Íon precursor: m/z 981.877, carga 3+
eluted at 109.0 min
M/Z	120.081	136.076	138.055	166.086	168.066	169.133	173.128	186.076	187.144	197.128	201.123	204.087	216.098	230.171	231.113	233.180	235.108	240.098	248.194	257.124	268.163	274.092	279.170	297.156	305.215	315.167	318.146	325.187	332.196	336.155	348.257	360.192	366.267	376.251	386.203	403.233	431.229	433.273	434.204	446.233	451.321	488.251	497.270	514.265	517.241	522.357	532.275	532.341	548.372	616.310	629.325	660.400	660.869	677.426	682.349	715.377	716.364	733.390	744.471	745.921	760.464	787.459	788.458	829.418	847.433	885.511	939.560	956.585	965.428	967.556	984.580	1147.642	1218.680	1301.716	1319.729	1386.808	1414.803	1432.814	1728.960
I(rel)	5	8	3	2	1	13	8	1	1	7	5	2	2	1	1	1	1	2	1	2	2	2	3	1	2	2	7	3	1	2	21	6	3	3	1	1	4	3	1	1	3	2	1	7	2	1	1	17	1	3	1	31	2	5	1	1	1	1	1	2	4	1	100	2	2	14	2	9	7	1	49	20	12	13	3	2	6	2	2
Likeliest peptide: [+304.2071]-AGVQQPVYATIGSGIVNTAFTVVSLF [99%]
Intensity explained: 84%
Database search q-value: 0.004
Source protein: Solute carrier family 2, facilitated glucose transporter member 1 (Slc2a1, P11167)
Location: 301-326
Measured neutral mass: 2942.609 Da
Assignments:
166.086 y(1)
279.170 y(2)
376.251 b(1)
433.273 b(2)
532.341 b(3)
660.400 b(4)
788.458 b(5)
885.511 b(6)
984.580 b(7)
1147.642 b(8)
1218.680 b(9)
1319.729 b(10)
1432.814 b(11)
967.556 b(7)-17
1301.716 b(10)-18
1414.803 b(11)-18
1728.960 b(15)-18
348.257 a(1)
760.464 a(5)
956.585 a(7)
169.133 int(PV-28)
173.128 int(TV-28)
197.128 int(PV)
201.123 int(TV)
216.098 int(NT)
235.108 int(YA)
257.124 int(QQ)
297.156 int(VNT-18)
315.167 int(VNT)
318.146 int(YAT-18)
325.187 int(QPV)
336.155 int(YAT)
360.192 int(PVY)
386.203 int(VNTA)
431.229 int(PVYA)
434.204 int(NTAF)
488.251 int(QPVY)
532.275 int(PVYAT)
120.081 immonium F
136.076 immonium Y
305.215 intact tag

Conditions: The sample under study is from Rattus norvegicus. Sample conditions: material: hippocampus; time: aged (70 weeks old at start); tmt mix: ethanol gavage and water gavage rats; fraction: 23. Protein cleavage by trypsin. Recorded on Q Exactive HF.